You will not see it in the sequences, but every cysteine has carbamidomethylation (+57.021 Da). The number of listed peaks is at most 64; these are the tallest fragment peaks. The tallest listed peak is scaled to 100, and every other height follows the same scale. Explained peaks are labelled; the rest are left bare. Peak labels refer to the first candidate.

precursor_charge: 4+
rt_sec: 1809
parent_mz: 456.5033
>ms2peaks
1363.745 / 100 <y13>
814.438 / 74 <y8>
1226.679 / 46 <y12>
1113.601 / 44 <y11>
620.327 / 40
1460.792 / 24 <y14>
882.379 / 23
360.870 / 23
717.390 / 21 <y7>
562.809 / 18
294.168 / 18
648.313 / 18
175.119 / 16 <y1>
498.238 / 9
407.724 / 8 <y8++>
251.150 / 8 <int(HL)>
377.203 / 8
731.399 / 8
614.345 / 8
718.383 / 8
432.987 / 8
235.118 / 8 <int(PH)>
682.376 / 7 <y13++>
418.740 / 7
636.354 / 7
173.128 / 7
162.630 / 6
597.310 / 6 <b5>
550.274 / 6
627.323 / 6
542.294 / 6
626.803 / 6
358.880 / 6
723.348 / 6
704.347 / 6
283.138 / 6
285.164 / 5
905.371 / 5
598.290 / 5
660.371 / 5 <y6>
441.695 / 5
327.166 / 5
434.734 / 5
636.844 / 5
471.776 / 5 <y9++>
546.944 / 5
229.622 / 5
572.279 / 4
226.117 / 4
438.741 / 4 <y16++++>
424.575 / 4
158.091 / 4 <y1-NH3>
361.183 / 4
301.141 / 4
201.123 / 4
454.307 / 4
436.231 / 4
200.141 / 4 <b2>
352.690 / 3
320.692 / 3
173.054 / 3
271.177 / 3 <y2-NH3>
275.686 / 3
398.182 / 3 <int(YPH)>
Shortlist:
  AKYPHLGNKPGGSDLLR	very high, 99%
Mods: none; Chemical formula: C81H131N25O23; Calculated mass: 1821.9850 Da; Mass error: -0.5 ppm; Backbone bonds with an ion: 11 of 16; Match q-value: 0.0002; Residues whose order the peaks leave open: G7-N8, G12-L16

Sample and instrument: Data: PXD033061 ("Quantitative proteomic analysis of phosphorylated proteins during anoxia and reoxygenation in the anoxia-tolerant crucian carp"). Species of origin: Carassius carassius. Enzyme used for proteolysis: trypsin. Tandem mass spectra were obtained on Q Exactive.